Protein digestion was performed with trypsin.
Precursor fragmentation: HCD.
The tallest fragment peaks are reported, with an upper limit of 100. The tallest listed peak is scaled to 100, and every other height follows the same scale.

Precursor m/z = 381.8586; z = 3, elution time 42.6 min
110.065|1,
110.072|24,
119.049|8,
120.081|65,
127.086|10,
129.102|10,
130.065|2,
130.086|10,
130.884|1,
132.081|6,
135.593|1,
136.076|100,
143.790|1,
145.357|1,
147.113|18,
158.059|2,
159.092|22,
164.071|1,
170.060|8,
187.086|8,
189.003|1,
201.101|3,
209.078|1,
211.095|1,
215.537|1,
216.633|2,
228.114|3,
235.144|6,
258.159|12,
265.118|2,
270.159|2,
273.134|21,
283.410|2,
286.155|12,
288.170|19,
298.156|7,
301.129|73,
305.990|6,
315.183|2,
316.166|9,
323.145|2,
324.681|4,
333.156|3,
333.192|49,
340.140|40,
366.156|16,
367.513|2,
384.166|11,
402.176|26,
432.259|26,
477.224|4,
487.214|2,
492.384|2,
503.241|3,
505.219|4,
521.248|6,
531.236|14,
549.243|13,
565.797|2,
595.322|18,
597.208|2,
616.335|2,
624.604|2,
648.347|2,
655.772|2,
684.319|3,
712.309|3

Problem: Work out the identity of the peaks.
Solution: y1 at 147.113 | y2 at 333.192 | y3 at 432.259 | y3(2+) at 216.633 | y4 at 595.322 | b2 at 301.129 | b3 at 402.176 | b4 at 549.243 | b5 at 712.309 | y1-H2O at 129.102 | y1-NH3 at 130.086 | y2-H2O at 315.183 | y2-NH3 at 316.166 | b3-H2O at 384.166 | b4-H2O at 531.236 | a2 at 273.134 | a4 at 521.248 | int VW-CO at 258.159 | int YT at 265.118 | int VW at 286.155 | imm(H) at 110.072 | imm(F) at 120.081 | imm(Y) at 136.076 | imm(W) at 159.092

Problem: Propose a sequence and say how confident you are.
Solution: HYTFYVWK
Est. probability: 0.99
Not ruled out: none